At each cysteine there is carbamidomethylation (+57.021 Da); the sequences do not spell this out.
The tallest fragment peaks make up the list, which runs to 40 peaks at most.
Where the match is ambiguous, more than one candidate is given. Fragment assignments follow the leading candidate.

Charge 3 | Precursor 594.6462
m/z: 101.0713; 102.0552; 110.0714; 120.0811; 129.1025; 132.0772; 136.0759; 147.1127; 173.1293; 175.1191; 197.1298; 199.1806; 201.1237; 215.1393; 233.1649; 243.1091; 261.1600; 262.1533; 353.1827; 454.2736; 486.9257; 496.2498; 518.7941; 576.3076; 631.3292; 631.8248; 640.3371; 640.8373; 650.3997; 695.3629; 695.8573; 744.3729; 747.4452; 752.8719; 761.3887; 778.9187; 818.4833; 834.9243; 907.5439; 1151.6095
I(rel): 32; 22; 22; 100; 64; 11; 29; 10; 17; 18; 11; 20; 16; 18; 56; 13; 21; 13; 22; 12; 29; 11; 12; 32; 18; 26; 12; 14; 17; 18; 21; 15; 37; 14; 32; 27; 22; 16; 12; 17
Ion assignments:
| m/z | ion |
|---|---|
| 101.0713 | Q immonium |
| 102.0552 | E immonium |
| 120.0811 | F immonium |
| 173.1293 | internal-SI-CO |
| 175.1191 | y1 |
| 201.1237 | internal-SI |
| 233.1649 | a2 |
| 243.1091 | internal-NQ |
| 261.1600 | b2 |
| 262.1533 | y2 |
| 454.2736 | y8++ |
| 518.7941 | y9++ |
| 576.3076 | y10++ |
| 631.8248 | y11-NH3++ |
| 640.3371 | y11++ |
| 640.8373 | y11++ M+1 |
| 650.3997 | y5 |
| 695.3629 | y12-H2O++ |
| 695.8573 | y12-NH3++ |
| 752.8719 | y13-NH3++ |
| 761.3887 | y13++ |
| 834.9243 | y14++ |
| 907.5439 | y8 |
| 1151.6095 | y10 |
Best candidate: LFNQQN(+0.98)EGSIFKISR
Confidence: 99%
Calculated mass: 1780.9108 Da | Precursor mass error: +3.3 ppm | Bonds covered: 9 of 14 | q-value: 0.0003 | Observed mass: 1780.917 Da

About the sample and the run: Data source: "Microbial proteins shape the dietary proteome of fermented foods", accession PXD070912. Sample conditions: material: tempeh; extract: SDS lysate, S-Trap tryptic peptides. Protein digestion was performed with trypsin. The spectra come from Orbitrap Exploris 480, and fragmentation was by HCD.